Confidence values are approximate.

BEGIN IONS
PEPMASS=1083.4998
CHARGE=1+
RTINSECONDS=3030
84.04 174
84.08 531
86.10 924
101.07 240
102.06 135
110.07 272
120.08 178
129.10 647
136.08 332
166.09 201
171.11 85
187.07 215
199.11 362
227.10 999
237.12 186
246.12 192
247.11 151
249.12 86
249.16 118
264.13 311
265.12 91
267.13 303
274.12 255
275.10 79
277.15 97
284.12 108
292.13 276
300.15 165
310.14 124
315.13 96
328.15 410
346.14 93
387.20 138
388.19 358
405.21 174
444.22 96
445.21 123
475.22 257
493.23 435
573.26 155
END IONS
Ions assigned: {"y1": 166.09, "y2": 267.13, "y4": 493.23, "b2": 292.13, "b3": 405.21, "y2-18": 249.12, "y4-18": 475.22, "b4-18": 444.22, "b4-17": 445.21, "b5-18": 573.26, "a1": 101.07, "a2": 264.13, "int GEP": 284.12, "int LGE": 300.15, "int PET-18": 310.14, "int PET": 328.15, "imm(E-18)": 84.04, "imm(L/I)": 86.10, "imm(E)": 102.06, "imm(F)": 120.08, "imm(Y)": 136.08}
Sequence: QYLGEPETF
Probability correct: 0.99
Elemental formula: C50H70N10O17; Calculated monoisotopic mass: 1082.4920 Da; Intensity explained: 51%; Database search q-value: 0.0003; Taxon: Homo sapiens; Order not shown by the fragments: Q1-Y2, G4-E5, P6-E7

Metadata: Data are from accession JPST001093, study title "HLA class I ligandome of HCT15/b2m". Sample species: Homo sapiens. Was there a digestion step? No, the peptides were measured without protease treatment. Source instrument: Q Exactive.